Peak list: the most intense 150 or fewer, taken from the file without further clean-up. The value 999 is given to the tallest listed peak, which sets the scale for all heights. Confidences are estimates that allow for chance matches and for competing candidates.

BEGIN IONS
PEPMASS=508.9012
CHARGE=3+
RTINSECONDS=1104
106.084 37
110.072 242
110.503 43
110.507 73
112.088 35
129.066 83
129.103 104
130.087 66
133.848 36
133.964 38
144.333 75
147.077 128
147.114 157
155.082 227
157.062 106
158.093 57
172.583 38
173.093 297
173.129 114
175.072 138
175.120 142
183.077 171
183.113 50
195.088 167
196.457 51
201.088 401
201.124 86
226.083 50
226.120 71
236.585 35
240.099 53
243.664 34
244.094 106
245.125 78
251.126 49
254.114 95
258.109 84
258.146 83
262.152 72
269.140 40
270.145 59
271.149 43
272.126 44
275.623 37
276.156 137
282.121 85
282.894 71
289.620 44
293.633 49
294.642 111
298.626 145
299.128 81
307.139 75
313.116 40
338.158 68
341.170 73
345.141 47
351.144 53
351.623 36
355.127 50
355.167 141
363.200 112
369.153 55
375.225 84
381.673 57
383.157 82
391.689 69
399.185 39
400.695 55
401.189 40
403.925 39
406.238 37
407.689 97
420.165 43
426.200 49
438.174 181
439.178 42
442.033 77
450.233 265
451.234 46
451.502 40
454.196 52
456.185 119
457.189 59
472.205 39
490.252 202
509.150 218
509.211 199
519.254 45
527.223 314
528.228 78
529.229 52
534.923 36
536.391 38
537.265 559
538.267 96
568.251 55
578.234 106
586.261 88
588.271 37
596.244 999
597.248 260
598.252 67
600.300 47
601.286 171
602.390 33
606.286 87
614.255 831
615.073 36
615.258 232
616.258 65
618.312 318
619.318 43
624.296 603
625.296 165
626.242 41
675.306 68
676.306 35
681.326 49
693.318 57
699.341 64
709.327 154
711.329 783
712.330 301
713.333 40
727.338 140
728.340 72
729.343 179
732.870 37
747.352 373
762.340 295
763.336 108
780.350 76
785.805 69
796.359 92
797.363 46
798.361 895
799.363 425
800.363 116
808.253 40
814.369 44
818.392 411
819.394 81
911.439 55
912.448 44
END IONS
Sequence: HGSSSASLSSSSSTSR
Probability correct: 99%
Mods: none; Theoretical neutral mass: 1523.6812 Da; Precursor mass error: +0.4 ppm; Bond coverage: 14 of 15; Protein: Desmoplakin b (LOC115591463, A0A671W225); Position in protein: 4240-4255; Neutral mass: 1523.682 Da; Residues whose order the peaks leave open: H1-G2
Ions assigned: immonium H (110.072); immonium R-NH3 (112.088); int. SS-CO (147.077); int. SS-H2O (157.062); y1-NH3 (158.093); int. SL-CO (173.129); int. SS (175.072); y1 (175.120); int. SL-H2O (183.113); b2 (195.088); int. SL (201.124); y2-NH3 (245.125); y2 (262.152); b3 (282.121); b7-H2O^2+ (298.626); b7-H2O^2+ 13C (299.128); b4-H2O (351.144); b8-H2O^2+ (355.167); y3 (363.200); b4 (369.153); b9^2+ (407.689); b5-H2O (438.174); b5-H2O 13C (439.178); y4 (450.233); y4 13C (451.234); b5 (456.185); b5 13C (457.189); y5-H2O (519.254); b6 (527.223); b6 13C (528.228); b6 13C2 (529.229); y5 (537.265); y5 13C (538.267); a7 (586.261); b7-H2O (596.244); b7-H2O 13C (597.248); b7-H2O 13C2 (598.252); y6-H2O (606.286); b7 (614.255); b7 13C (615.258); b7 13C2 (616.258); y6 (624.296); y6 13C (625.296); y7-H2O (693.318); a8 (699.341); b8-H2O (709.327); y7 (711.329); y7 13C (712.330); y7 13C2 (713.333); b8 (727.338); b8 13C (728.340); y8-H2O (780.350); b9-H2O (796.359); b9-H2O 13C (797.363); y8 (798.361); y8 13C (799.363); y8 13C2 (800.363); b9 (814.369); y9 (911.439); y9 13C (912.448)

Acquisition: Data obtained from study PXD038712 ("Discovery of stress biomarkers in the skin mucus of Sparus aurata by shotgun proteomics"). Organism(s): Sparus aurata. Sample details: material: skin mucus; treatment: hypoxia. enzyme=trypsin. The data come from Q Exactive.